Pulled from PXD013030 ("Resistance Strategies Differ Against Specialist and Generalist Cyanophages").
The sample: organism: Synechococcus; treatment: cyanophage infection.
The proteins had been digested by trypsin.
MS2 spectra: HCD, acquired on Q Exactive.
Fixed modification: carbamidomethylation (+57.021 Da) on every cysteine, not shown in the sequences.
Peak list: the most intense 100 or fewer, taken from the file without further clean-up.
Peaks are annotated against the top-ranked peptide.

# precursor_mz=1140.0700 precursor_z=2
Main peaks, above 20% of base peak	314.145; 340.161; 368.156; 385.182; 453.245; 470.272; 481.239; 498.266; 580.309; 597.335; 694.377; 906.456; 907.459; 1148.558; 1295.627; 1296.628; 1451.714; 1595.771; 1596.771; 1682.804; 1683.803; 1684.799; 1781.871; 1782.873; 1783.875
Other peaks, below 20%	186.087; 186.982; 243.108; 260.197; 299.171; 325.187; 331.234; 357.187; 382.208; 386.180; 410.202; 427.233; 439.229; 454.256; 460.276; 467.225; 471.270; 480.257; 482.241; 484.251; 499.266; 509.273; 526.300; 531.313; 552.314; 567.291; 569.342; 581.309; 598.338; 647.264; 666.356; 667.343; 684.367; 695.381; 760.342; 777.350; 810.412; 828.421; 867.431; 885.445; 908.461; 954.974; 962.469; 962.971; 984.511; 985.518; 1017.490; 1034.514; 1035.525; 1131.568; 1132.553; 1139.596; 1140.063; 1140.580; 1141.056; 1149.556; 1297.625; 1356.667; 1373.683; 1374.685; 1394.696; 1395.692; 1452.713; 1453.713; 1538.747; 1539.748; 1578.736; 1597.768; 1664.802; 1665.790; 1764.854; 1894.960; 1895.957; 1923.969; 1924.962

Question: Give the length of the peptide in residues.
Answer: 23 residues long.

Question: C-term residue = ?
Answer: K = lysine.

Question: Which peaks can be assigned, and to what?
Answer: [(186.087, "internal AN"), (243.108, "internal NQ"), (260.197, "y2"), (299.171, "internal NAI"), (314.145, "b4"), (331.234, "y3"), (340.161, "internal NQP"), (357.187, "a5"), (368.156, "b5-NH3"), (385.182, "b5"), (460.276, "y4"), (470.272, "a6"), (480.257, "b6-H2O"), (481.239, "b6-NH3"), (482.241, "b6-NH3 M+1"), (498.266, "b6"), (499.266, "b6 M+1"), (531.313, "y5"), (569.342, "a7"), (580.309, "b7-NH3"), (581.309, "b7-NH3 M+1"), (597.335, "b7"), (598.338, "b7 M+1"), (647.264, "internal PDYAEA"), (666.356, "b8-H2O"), (667.343, "b8-NH3"), (684.367, "b8"), (694.377, "y6"), (695.381, "y6 M+1"), (810.412, "b10-H2O"), (828.421, "b10"), (867.431, "b11-H2O"), (885.445, "b11"), (906.456, "y8"), (907.459, "y8 M+1"), (908.461, "y8 M+2"), (984.511, "b12"), (985.518, "b12 M+1"), (1017.490, "y9-NH3"), (1034.514, "y9"), (1035.525, "y9 M+1"), (1140.063, "p 2+"), (1148.558, "y10"), (1149.556, "y10 M+1"), (1295.627, "y11"), (1296.628, "y11 M+1"), (1297.625, "y11 M+2"), (1373.683, "b15"), (1374.685, "b15 M+1"), (1394.696, "y12"), (1395.692, "y12 M+1"), (1451.714, "y13"), (1452.713, "y13 M+1"), (1453.713, "y13 M+2"), (1538.747, "y14"), (1539.748, "y14 M+1"), (1578.736, "y15-NH3"), (1595.771, "y15"), (1596.771, "y15 M+1"), (1597.768, "y15 M+2"), (1664.802, "y16-H2O"), (1682.804, "y16"), (1683.803, "y16 M+1"), (1684.799, "y16 M+2"), (1764.854, "y17-NH3"), (1781.871, "y17"), (1782.873, "y17 M+1"), (1783.875, "y17 M+2"), (1894.960, "y18"), (1895.957, "y18 M+1")]

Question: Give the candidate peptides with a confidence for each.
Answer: AGANAIVSGSGVFNQPDYAEAIK, 99%